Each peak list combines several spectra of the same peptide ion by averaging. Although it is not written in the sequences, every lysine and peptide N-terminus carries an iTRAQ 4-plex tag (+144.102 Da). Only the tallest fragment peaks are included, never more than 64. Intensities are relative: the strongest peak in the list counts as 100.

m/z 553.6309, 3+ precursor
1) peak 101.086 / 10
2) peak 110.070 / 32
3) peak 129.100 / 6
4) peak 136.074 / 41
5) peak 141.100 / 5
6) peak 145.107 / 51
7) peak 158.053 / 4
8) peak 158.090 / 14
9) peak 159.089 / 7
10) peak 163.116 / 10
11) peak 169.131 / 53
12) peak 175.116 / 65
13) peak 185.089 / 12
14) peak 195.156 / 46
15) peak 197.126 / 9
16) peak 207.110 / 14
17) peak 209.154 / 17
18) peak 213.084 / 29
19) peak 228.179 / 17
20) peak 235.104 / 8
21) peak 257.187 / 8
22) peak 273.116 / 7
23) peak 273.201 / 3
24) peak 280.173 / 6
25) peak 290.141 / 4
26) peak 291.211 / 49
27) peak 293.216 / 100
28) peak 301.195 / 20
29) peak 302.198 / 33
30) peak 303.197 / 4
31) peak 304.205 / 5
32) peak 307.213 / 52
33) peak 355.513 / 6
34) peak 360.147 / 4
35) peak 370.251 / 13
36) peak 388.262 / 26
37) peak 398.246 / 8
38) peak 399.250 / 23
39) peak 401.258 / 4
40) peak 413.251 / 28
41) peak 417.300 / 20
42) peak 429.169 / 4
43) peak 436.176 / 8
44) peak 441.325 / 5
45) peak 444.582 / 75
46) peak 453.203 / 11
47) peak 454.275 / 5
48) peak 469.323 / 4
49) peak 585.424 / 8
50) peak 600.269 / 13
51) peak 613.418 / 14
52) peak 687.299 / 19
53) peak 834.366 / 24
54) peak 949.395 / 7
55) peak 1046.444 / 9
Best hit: KPVPDFSFYDR (prob. 99%)
PTMs: only the fixed ones
Theoretical neutral mass: 1657.8708 Da
Explained intensity: 39%
Peak identities:
* 175.116 = y1
* 307.213 = b3^2
* 145.107 = cleaved tag
* 136.074 = Imm-Y
* 413.251 = b5^2
* 834.366 = y6
* 417.300 = b1
* 687.299 = y5
* 209.154 = b1^2
* 158.090 = y1-17
* 613.418 = b3
* 600.269 = y4
* 453.203 = y3
* 1046.444 = y8
* 585.424 = a3
* 436.176 = y3-17
* 949.395 = y7
* 273.116 = y2-17
* 290.141 = y2
* 360.147 = int(PDF)

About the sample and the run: The specimen is from Arabidopsis thaliana. Peptide fragmentation: HCD.